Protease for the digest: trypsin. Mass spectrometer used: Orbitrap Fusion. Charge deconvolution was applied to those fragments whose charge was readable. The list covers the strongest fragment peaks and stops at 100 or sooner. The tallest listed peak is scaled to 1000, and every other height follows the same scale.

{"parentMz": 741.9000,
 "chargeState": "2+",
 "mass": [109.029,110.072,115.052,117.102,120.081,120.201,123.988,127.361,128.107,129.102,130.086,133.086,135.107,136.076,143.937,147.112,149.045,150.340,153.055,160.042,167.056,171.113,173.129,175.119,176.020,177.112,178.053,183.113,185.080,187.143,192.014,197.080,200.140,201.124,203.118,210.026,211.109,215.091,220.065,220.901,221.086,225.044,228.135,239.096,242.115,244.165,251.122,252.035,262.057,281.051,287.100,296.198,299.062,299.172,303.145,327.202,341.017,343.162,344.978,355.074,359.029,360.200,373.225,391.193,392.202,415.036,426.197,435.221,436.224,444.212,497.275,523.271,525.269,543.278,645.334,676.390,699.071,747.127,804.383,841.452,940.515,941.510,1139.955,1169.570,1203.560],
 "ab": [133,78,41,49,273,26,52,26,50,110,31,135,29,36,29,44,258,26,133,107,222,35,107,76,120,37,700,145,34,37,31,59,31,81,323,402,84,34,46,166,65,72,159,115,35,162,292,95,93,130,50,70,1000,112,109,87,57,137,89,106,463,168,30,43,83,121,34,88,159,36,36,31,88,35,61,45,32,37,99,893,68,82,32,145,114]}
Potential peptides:
#1 VTLGGDVPVGIDGQR (0.99)
Mods: none | Formula: C63H107N19O22 | Calculated mass: 1481.7838 Da | Share of listed intensity explained: 17% | Cleavages seen: 6 of 14 | Neutral mass: 1481.785 Da | Stretches of unproven order: V1-T2, L3-D6, P8-V9, G10-D12, G13-Q14
Fragment assignments: 173.129 a2, 175.119 y1, 183.113 b2-H2O, 201.124 b2, 296.198 b3-H2O, 360.200 y3, 525.269 b6-H2O, 543.278 b6, 645.334 y6, 841.452 y8, 940.515 y9